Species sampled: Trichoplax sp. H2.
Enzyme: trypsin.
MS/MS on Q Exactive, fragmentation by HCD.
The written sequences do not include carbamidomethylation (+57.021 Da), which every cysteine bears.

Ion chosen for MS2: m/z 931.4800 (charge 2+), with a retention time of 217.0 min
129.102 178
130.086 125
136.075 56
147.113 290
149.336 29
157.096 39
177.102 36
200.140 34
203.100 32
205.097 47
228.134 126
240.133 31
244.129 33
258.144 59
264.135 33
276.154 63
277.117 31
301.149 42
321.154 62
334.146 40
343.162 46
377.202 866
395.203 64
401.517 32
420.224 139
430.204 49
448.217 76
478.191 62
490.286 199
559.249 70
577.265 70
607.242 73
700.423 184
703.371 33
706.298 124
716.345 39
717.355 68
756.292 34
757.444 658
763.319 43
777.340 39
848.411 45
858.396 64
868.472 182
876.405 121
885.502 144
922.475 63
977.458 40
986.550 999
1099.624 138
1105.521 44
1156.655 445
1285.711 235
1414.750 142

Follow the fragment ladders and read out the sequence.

The precursor m/z of 931.4800 at charge 2+ translates to a neutral mass of 1860.945 Da.

Take water plus a proton (19.018) as the start and read the y series from the C-terminus:
y1 147.113: +128.095 = K
y2 276.154: +129.041 = E
y3 377.202: +101.048 = T
y4 490.286: +113.084 = L/I
y6 700.423: +210.137 = perhaps L/I + P (order unknown)
y7 757.444: +57.021 = G
y8 885.502: +128.058 = Q
y9 986.550: +101.048 = T
y10 1099.624: +113.074 = L/I
y11 1156.655: +57.031 = G
y12 1285.711: +129.056 = E
y13 1414.750: +129.039 = E
Step from the final y ion to the whole peptide (MH+): 447.20 = a stretch that the mass alone does not identify

b series read N-terminus first; origin at a proton (1.007):
b ion 157.096: +156.089 = perhaps R, or G + V (order unknown)
b ion 244.129: +87.033 = S
b ion 301.149: +57.020 = G
b ion 448.217: +147.068 = F
b ion 577.265: +129.048 = E
b ion 706.298: +129.033 = E
b ion 763.319: +57.021 = G
b ion 876.405: +113.086 = L/I
b ion 977.458: +101.053 = T
b ion 1105.521: +128.063 = Q

Reading, N- to C-terminus: <156.089>SGFEEGLTQG<210.137>LTEK (unresolved stretches are given as masses). Mass does not tell L from I, so L stands for either.

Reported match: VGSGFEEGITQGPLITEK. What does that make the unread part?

VG weighs 156.090, for the gap of 156.089.
PL weighs 210.137, for the gap of 210.137.
The whole peptide comes to 1860.947 Da, against 1860.945 measured.

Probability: 99%
Ions assigned: 129.102 (a2) | 130.086 (y1-NH3) | 147.113 (y1) | 157.096 (b2) | 177.102 (int GF-CO) | 205.097 (int GF) | 244.129 (b3) | 258.144 (y2-H2O) | 276.154 (y2) | 277.117 (int FE) | 301.149 (b4) | 377.202 (y3) | 420.224 (a5) | 430.204 (b5-H2O) | 448.217 (b5) | 490.286 (y4) | 559.249 (b6-H2O) | 577.265 (b6) | 700.423 (y6) | 706.298 (b7) | 757.444 (y7) | 763.319 (b8) | 848.411 (a9) | 858.396 (b9-H2O) | 868.472 (y8-NH3) | 876.405 (b9) | 885.502 (y8) | 922.475 (p-H2O²⁺) | 977.458 (b10) | 986.550 (y9) | 1099.624 (y10) | 1105.521 (b11) | 1156.655 (y11) | 1285.711 (y12) | 1414.750 (y13)